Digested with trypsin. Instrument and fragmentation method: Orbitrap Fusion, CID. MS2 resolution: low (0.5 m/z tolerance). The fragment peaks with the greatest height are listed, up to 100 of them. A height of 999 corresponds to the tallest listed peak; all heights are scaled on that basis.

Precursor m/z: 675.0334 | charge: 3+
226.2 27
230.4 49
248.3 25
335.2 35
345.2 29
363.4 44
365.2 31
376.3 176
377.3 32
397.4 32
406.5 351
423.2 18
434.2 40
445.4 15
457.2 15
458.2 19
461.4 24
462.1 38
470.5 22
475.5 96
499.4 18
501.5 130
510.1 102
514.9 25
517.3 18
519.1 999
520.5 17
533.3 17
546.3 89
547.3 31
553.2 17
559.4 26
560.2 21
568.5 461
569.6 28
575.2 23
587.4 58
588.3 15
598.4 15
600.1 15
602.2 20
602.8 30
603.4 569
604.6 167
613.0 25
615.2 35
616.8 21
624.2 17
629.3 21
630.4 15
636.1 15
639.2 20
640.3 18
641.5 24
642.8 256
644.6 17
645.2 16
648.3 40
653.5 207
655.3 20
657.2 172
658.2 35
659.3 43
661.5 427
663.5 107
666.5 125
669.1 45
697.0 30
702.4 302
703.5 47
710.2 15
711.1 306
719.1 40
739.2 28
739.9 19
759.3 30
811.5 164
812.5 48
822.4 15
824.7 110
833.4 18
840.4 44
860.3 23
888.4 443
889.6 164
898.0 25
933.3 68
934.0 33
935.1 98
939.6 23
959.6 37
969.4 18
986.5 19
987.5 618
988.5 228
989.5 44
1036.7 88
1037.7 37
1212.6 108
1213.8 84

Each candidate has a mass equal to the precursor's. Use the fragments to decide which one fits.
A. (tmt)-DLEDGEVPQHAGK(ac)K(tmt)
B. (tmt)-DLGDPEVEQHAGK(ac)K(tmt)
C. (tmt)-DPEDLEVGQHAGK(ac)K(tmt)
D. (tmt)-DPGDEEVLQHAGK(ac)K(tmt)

Option: A; peptide: (tmt)-DLEDGEVPQHAGK(ac)K(tmt). Series b and y, matched ions: 24 for A, 17 for B, 15 for C and 14 for D.

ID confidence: firm, 99%
Labelled peaks: y1 (376.3) | y2 (546.3) | y3 (603.4) | y5 (811.5) | y5²⁺ (406.5) | y6 (939.6) | y7 (1036.7) | y7²⁺ (519.1) | y8²⁺ (568.5) | y10²⁺ (661.5) | y11²⁺ (719.1) | b1 (345.2) | b3 (587.4) | b4 (702.4) | b5 (759.3) | b6 (888.4) | b7 (987.5) | b9 (1212.6) | b11²⁺ (711.1) | b13²⁺ (824.7) | b10-H2O²⁺ (666.5) | y1+i (377.3) | y2+i (547.3) | b3+i (588.3) | y3+i (604.6) | b4+i (703.5) | y5+i (812.5) | b6+i (889.6) | b7+i (988.5) | y7+i (1037.7) | b9+i (1213.8)